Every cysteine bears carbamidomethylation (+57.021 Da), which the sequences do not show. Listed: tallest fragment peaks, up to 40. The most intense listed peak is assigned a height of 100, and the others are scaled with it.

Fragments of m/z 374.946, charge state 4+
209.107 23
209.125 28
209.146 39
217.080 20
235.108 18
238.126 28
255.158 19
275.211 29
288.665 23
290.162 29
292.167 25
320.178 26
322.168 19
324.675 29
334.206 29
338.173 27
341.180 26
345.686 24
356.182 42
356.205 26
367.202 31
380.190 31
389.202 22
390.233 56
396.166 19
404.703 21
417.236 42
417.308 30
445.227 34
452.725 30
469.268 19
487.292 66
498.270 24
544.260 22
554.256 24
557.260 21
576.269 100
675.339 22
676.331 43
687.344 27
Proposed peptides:
* AHVHMVTFSPDKK, 99%
Modifications: none
Explained intensity: 39%
Backbone bonds with an ion: 7 of 12
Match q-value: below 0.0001
Labelled peaks: b(5) 576.269, y(4) 487.292, y(3) 390.233, a(4) 417.236, b(4) 445.227, y(2) 275.211, b(3)-H2O 290.162, b(6)^2+ 338.173, internal-PDK 341.180, b(2) 209.107, b(6) 675.339, y(4)-H2O 469.268

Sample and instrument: The biological material was derived from Flavobacterium sp. F52. Conditions of this sample: strain: DSM2064 (UW101); material: whole cells; medium: minimal A medium with xyloglucan. Peptides were generated by digestion with trypsin. Instrument of acquisition: Orbitrap Fusion.